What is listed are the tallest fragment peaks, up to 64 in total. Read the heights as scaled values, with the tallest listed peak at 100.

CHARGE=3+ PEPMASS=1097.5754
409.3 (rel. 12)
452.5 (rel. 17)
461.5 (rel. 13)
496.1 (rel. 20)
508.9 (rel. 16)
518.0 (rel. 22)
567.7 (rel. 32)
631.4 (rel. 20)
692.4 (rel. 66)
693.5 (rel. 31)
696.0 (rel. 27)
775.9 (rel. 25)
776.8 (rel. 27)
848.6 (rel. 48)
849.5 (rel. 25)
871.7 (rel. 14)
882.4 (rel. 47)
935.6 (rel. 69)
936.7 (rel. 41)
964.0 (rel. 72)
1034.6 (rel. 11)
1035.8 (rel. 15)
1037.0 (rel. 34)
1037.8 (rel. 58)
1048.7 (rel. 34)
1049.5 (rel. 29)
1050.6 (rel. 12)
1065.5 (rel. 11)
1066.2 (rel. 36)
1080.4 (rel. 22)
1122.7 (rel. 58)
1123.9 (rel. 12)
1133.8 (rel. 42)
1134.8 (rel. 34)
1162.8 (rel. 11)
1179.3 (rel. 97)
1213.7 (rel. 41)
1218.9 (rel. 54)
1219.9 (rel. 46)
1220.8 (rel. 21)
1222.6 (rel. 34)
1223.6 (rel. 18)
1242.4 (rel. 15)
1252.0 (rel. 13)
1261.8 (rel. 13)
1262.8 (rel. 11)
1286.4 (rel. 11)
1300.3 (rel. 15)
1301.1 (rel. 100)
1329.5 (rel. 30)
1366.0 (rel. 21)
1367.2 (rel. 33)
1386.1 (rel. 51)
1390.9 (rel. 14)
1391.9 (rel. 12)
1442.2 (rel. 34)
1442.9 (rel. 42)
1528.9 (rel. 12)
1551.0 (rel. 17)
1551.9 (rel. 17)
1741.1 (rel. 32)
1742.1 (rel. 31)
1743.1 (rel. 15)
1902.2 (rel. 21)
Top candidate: [+229.1629]-EHPVGATLVQEC[+57.0215]PDYFGLLSGVGLLYAR, firm, 99%
Modified residues: a TMT 6/10/11-plex tag on the N-terminus and carbamidomethylation on C12
Calculated mass: 3289.7008 Da
Error: +1.1 ppm
Matched intensity: 50%
Cleavages seen: 14 of 27
Source protein: 6-deoxyerythronolide-B synthase EryA1 (PAPYR_2110, A0ABQ8UUU9)
Protein positions: 3295-3322
Protein's organism: Paratrimastix pyriformis
Precursor neutral mass: 3289.704 Da
Order not fixed by the main ion series: E1-T7, P13-D14, G21-L25, Y26-R28
Matched peaks: {"409.3": "y3", "461.5": "b7++", "518.0": "b8++", "567.7": "b9++", "631.4": "b10++", "692.4": "b4 or y6", "696.0": "b11++", "775.9": "b12++", "848.6": "y8", "849.5": "y8 isotope", "882.4": "b14++", "935.6": "y9", "936.7": "y9 isotope", "1034.6": "b8", "1037.0": "b16++", "1048.7": "y10", "1065.5": "b17++", "1133.8": "b9", "1134.8": "b9 isotope", "1218.9": "y12", "1219.9": "y12 isotope", "1222.6": "b20++", "1261.8": "b10", "1262.8": "b10 isotope", "1300.3": "y24++ or b22++", "1366.0": "y13", "1390.9": "b11", "1391.9": "b11 isotope", "1442.2": "b25++", "1528.9": "y14", "1551.0": "b12", "1551.9": "b12 isotope", "1741.1": "y16", "1742.1": "y16 isotope"}

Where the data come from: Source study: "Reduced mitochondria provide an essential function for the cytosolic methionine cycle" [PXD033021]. Organism of origin: Paratrimastix pyriformis. Sample details: material: cells; tmt channels: differential centrifugation subcellular fractions (LOPIT). The proteins had been digested by trypsin. These are CID spectra acquired on Orbitrap Fusion. Fragment m/z values are accurate only to about 0.5.